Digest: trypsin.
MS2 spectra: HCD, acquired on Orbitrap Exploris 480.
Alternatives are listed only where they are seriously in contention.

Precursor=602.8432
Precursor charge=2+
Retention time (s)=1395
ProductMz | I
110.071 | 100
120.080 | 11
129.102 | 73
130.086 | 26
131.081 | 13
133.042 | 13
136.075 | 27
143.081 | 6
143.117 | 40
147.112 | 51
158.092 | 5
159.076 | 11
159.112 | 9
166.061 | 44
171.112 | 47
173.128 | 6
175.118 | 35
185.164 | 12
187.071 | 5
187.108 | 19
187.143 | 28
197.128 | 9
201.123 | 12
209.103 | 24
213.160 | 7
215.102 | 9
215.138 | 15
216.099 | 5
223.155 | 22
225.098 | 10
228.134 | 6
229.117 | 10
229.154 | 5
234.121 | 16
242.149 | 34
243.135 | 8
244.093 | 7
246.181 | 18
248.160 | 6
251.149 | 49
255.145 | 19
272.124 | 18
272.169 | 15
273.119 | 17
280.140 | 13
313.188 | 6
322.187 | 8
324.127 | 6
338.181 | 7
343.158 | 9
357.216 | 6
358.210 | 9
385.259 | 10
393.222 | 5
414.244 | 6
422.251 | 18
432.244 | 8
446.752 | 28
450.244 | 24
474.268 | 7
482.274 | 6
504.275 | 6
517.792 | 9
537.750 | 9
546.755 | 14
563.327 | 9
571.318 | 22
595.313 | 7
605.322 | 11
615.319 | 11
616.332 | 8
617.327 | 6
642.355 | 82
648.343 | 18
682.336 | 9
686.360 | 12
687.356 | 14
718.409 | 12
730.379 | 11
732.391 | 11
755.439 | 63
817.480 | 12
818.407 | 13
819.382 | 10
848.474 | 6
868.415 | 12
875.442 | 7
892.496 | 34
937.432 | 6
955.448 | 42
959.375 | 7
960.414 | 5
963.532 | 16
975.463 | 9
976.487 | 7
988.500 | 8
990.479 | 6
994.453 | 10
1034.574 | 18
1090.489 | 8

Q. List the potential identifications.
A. AVAAHIAGELPR, probability 99%

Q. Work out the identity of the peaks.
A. [(110.071, "imm. H"), (642.355, "y6"), (755.439, "y7"), (171.112, "b2"), (143.117, "a2"), (175.118, "y1"), (892.496, "y8"), (242.149, "b3"), (446.752, "y8++"), (450.244, "b5"), (571.318, "y5"), (255.145, "y2-NH3"), (1034.574, "y10"), (422.251, "a5"), (963.532, "y9"), (272.169, "y2"), (280.140, "int. AAH"), (385.259, "y3"), (563.327, "b6"), (517.792, "y10++"), (322.187, "int. AHI"), (313.188, "b4"), (482.274, "y9++"), (393.222, "int. AAHI"), (158.092, "y1-NH3")]
Probably mixed in: IHSWSYGEVK (2+), giving y1 147.112, y2 246.181, b2 251.149, b3 338.181, y4 432.244, y6 682.336, y7 868.415, y8 955.448, b8 960.414